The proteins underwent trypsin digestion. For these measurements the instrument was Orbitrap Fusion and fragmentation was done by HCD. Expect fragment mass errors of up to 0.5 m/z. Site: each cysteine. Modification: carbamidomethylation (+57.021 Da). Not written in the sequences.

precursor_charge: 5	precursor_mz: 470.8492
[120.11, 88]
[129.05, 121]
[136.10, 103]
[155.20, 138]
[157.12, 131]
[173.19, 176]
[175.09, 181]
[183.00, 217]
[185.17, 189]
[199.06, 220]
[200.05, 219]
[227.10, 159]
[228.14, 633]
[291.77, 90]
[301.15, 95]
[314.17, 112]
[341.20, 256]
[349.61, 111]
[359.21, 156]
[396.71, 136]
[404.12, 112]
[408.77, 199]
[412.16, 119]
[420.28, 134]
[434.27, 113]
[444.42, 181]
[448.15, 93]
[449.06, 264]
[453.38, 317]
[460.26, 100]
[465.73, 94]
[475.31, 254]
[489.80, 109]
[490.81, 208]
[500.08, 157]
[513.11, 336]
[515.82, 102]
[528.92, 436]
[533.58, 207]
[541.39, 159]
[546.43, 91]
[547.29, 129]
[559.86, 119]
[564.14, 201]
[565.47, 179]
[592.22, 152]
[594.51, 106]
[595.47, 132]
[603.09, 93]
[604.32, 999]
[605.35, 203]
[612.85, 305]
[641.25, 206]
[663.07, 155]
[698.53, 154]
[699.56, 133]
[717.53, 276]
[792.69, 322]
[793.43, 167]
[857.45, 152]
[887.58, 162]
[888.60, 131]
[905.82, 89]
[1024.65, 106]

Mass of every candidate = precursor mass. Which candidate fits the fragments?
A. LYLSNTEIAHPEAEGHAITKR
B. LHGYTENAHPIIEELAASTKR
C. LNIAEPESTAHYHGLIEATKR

The answer is C, LNIAEPESTAHYHGLIEATKR. The matched b and y ions number 5 for A, 6 for B and 23 for C.

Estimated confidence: 99%
Peaks accounted for: 136.10 is Y immonium, 157.12 is y1-H2O, 175.09 is y1, 228.14 is b2, 341.20 is b3, 359.21 is y6++, 404.12 is y3, 412.16 is b4, 444.42 is y8++, 475.31 is y4, 528.92 is y14+++, 541.39 is b5, 594.51 is y10++, 604.32 is y5, 605.35 is y5 13C, 663.07 is y11++, 698.53 is y12++, 717.53 is y6, 792.69 is y14++, 887.58 is y8, 1024.65 is y9 or b19++